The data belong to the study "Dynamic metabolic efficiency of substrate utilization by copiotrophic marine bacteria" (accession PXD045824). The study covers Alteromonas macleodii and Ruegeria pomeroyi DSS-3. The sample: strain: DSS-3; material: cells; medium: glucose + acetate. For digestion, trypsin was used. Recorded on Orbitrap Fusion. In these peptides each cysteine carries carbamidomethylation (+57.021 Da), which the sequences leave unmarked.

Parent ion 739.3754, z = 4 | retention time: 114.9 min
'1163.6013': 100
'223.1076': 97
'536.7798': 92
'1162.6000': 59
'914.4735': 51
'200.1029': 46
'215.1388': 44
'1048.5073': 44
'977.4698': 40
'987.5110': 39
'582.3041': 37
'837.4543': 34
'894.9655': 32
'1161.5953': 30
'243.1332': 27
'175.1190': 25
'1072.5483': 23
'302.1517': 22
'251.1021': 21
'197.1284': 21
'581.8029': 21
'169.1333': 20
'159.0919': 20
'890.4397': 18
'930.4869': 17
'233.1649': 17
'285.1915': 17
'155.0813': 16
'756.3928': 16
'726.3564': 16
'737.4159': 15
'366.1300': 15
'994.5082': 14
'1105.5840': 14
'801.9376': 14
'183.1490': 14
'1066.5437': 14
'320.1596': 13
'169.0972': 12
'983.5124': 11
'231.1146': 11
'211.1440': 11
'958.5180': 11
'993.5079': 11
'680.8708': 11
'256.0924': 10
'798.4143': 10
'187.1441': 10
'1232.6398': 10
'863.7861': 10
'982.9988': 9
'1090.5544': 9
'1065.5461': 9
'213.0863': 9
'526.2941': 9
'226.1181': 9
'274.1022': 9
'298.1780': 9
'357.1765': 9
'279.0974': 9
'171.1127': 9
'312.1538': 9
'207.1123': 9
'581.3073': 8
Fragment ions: {"y1": 175.1190, "y8": 1072.5483, "y8++": 536.7798, "y15++": 914.4735, "y16++": 982.9988, "y20+++": 798.4143, "y22+++": 863.7861, "b2": 251.1021, "b3": 366.1300, "a2": 223.1076, "internal-PVT": 298.1780, "internal-DPV": 312.1538, "immonium W": 159.0919}
Peptide: SYDPVTIDVHPGPLLYDPSEERLWR
Assignment confidence: 90%
Molecular formula: C135H200N34O41; Monoisotopic mass: 2953.4610 Da; Precursor error: +3.9 ppm; Intensity explained: 27%; Protein match: BNR/Asp-box repeat domain protein (SPO2210, Q5LRB9); Residues: 22-46; Species: Ruegeria pomeroyi; Measured neutral mass: 2953.472 Da; Residues whose order the peaks leave open: S1-Y2, P4-V5, T6-V9, P11-D17, P18-W24